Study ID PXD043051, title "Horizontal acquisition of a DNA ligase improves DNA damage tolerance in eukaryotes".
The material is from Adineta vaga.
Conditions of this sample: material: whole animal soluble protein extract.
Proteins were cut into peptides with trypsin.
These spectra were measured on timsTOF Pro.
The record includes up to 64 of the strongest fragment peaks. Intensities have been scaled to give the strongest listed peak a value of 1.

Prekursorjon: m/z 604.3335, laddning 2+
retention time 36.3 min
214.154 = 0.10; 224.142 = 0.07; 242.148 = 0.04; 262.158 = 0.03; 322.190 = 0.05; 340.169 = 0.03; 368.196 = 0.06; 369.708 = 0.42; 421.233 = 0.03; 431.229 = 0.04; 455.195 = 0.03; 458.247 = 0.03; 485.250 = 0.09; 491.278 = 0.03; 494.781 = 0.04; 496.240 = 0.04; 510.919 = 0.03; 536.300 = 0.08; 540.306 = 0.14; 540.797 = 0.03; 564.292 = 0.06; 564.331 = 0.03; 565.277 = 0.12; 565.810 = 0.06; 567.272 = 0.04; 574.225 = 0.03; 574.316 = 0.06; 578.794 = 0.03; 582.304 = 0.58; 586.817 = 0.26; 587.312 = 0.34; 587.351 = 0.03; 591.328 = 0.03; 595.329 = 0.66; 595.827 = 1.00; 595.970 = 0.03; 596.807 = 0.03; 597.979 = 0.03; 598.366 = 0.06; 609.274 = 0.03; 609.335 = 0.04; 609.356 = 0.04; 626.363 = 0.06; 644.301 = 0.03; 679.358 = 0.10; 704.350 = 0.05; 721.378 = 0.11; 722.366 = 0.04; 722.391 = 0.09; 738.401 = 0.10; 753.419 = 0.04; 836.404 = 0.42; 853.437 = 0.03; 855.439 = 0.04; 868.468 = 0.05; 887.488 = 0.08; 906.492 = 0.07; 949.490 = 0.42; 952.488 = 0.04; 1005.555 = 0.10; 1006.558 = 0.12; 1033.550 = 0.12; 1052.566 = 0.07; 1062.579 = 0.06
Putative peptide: QLIDRPYFR - secure
Precursor mass error: +1.2 ppm
Precursor neutral mass: 1206.652 Da
Residues whose order the peaks leave open: none
Fragment matches: 595.827 (p-NH3++), 595.329 (p-H2O++), 582.304 (y(4)), 949.490 (y(7)-NH3), 369.708 (y(5)++), 836.404 (y(6)-NH3), 540.306 (y(8)++), 1033.550 (b(8)), 565.277 (y(4)-NH3), 1006.558 (a(8) iso1), 721.378 (y(5)-NH3), 738.401 (y(5)), 1005.555 (a(8)), 214.154 (a(2)), 485.250 (y(3)), 224.142 (b(2)-H2O), 598.366 (a(5)), 564.292 (y(4)-H2O), 1062.579 (y(8)-NH3), 626.363 (b(5)), 322.190 (y(2)), 868.468 (b(7)-H2O), 242.148 (b(2)), 609.335 (b(5)-NH3), 853.437 (y(6))